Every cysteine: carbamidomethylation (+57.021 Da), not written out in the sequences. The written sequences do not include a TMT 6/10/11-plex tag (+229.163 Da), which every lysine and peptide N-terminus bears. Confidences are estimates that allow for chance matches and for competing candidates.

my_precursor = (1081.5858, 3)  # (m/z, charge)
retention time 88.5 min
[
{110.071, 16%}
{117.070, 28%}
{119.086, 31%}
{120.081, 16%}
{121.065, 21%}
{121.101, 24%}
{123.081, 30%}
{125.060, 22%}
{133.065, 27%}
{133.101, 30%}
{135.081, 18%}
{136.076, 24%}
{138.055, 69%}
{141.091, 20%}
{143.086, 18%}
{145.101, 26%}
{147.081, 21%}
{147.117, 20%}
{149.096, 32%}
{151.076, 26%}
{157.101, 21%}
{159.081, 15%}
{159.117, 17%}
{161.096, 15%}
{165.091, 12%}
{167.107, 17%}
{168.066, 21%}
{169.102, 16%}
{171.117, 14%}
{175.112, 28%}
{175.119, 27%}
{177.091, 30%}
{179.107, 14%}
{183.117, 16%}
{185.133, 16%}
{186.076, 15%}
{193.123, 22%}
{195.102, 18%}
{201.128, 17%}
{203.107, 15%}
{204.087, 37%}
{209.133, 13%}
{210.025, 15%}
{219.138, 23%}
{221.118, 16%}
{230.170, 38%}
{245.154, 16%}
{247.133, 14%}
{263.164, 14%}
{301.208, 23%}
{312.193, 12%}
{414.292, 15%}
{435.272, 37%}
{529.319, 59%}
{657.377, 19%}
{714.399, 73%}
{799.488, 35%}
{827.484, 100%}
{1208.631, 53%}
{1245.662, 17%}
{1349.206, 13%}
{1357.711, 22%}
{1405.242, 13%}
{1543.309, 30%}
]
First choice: ALDQGIPITSASYYATVSLEQVRDIFR (confidence 90%)
Modified residues: only the fixed ones
Precursor error: +5.2 ppm
Matched intensity: 37%
Cleavages seen: 8 of 26
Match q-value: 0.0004
Protein's organism: Mus musculus
Precursor neutral mass: 3241.736 Da
Peaks accounted for: 120.081 (imm F), 136.076 (imm Y), 175.119 (y1), 230.170 (intact tag), 301.208 (b1), 312.193 (int. PIT), 414.292 (b2), 435.272 (y3), 529.319 (b3), 657.377 (b4), 714.399 (b5), 799.488 (a6), 827.484 (b6), 1208.631 (y21++), 1245.662 (y10-NH3), 1349.206 (y24-NH3++), 1357.711 (y24++)

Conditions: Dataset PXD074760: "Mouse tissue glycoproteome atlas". Species sampled: Mus musculus. This study builds a tissue-resolved N-glycoproteome and proteome atlas of adult male and female C57BL/6N mice across 19 tissues to find sex-linked glycosylation differences. For each tissue, digests from five male and five female mice plus a pooled reference were TMT11plex-labelled, then analysed as HILIC-enriched glycopeptide and unenriched peptide fractions. Recorded for this sample: strain: C57BL/6N; material: small intestine; extract: glycopeptide enriched (ZIC-HILIC); sex: 5 male and 5 female mice plus pooled reference in one TMT set. The proteins underwent trypsin digestion. The measurements used Orbitrap Exploris 240 as the mass spectrometer and HCD for fragmentation.